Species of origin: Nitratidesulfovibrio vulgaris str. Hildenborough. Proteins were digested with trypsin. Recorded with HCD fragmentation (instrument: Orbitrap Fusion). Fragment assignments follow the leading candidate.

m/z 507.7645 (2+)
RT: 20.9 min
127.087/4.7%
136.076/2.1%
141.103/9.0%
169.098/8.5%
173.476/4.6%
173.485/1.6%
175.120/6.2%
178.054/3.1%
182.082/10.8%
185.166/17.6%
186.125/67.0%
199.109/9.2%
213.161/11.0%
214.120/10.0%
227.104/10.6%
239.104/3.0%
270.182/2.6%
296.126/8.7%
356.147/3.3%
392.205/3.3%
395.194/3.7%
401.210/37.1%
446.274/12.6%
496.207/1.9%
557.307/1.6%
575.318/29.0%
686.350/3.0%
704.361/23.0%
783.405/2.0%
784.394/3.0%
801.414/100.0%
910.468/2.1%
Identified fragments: y1 175.120, a2 186.125, int PE-28 199.109, b2 214.120, int PE 227.104, int PEE 356.147, y7-18^2 392.205, y7^2 401.210, y4 446.274, y5-18 557.307, y5 575.318, y6-18 686.350, y6 704.361, y7-18 783.405, y7-17 784.394, y7 801.414
Possible sequences: {"NVPEEGTIR": "99%"}
Modifications: none
Theoretical neutral mass: 1013.5142 Da
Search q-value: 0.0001
Protein match: Type I secretion outer membrane protein, TolC family (DVU_1013, Q72DB6)
Organism: Nitratidesulfovibrio vulgaris
Order taken from the database: N1-V2, G6-I8